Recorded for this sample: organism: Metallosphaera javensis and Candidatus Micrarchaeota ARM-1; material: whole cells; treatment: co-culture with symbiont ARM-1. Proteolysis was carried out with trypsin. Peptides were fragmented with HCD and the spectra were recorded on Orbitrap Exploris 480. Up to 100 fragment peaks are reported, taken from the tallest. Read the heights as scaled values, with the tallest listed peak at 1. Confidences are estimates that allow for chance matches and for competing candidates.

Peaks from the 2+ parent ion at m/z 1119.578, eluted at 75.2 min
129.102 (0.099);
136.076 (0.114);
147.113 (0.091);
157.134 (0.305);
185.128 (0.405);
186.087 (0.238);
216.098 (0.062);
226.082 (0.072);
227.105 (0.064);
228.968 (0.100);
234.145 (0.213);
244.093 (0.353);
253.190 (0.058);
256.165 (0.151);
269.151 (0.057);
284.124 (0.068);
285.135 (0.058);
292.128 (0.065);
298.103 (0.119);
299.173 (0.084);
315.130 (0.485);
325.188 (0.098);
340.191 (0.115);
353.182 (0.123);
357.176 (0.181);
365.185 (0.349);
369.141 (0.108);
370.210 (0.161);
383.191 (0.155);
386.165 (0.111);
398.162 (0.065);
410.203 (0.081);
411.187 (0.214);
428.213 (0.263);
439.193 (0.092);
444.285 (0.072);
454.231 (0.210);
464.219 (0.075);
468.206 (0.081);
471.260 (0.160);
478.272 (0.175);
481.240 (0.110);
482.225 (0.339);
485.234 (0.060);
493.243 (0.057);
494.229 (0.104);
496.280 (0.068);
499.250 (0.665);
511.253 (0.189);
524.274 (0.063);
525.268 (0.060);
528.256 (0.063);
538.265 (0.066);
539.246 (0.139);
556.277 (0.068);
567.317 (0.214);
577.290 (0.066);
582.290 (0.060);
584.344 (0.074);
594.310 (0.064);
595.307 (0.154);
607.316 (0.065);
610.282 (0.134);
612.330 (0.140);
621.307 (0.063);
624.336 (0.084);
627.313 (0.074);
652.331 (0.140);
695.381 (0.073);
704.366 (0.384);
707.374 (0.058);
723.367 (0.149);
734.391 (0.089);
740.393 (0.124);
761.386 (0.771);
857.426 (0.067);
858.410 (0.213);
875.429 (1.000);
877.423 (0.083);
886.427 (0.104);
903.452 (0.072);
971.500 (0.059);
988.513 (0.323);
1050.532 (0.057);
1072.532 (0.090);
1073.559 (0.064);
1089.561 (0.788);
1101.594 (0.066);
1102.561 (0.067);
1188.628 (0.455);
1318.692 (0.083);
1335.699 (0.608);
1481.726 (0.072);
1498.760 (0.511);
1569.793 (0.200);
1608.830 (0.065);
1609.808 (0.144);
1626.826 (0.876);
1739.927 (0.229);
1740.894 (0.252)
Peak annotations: 147.113 (y1+ +K), 234.145 (y2+ +S), 365.185 (y3+ +M), 478.272 (y4+ +I), 607.316 (y5+ +E), 704.366 (y6+ +P), 761.386 (y7+ +G), 875.429 (y8+ +N), 988.513 (y9+ +I), 1089.561 (y10+ +T), 1188.628 (y11+ +V), 1335.699 (y12+ +F), 1498.760 (y13+ +Y), 1569.793 (y14+ +A), 1626.826 (y15+ +G), 185.128 (b2+ +AL), 256.165 (b3+ +A), 370.210 (b4+ +N), 499.250 (b5+ +E), 612.330 (b6+ +I), 740.393 (b8+ +GA), 903.452 (b9+ +Y), 1050.532 (b10+ +F), 129.102 (y1-H2O+), 857.426 (y8-H2O+), 858.410 (y8-NH3+), 1072.532 (y10-NH3+), 1481.726 (y13-NH3+), 1609.808 (y15-NH3+), 353.182 (b4-NH3+), 481.240 (b5-H2O+), 482.225 (b5-NH3+), 595.307 (b6-NH3+), 652.331 (b7-NH3+), 723.367 (b8-NH3+), 886.427 (b9-NH3+), 157.134 (a2+), 471.260 (a5+), 584.344 (a6+), 186.087 (internal AN), 216.098 (internal NE-CO), 226.082 (internal NE-H2O), 227.105 (internal PE), 244.093 (internal NE), 284.124 (internal GPE), 292.128 (internal GAY), 299.173 (internal LAN), 315.130 (internal ANE), 357.176 (internal NEI), 428.213 (internal LANE), 511.253 (internal YFVT), 136.076 (immonium Y)
Candidate sequences:
* ALANEIGAYFVTINGPEIMSK, probability 99%
Theoretical neutral mass: 2237.1402 Da
Cleavages seen: 19 of 20
Neutral mass: 2237.141 Da
Order not shown by the fragments: A1-L2